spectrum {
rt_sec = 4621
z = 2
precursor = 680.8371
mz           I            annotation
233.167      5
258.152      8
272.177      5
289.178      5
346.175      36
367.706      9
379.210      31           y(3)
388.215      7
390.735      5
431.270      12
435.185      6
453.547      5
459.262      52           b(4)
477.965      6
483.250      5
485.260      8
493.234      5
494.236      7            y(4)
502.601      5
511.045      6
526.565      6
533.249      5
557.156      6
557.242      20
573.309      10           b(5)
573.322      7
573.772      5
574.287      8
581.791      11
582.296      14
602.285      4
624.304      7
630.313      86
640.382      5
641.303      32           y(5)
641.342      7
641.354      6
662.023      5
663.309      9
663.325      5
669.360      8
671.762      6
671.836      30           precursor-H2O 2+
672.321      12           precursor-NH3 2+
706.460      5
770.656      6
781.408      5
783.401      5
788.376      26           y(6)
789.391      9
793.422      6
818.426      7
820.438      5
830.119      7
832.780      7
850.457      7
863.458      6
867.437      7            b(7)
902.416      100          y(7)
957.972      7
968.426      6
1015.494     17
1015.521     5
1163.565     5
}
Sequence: VP(ox)FVNFFDGFR (prob. 65%)

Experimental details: The proteins were cleaved with trypsin. Instrument for these spectra: timsTOF Pro.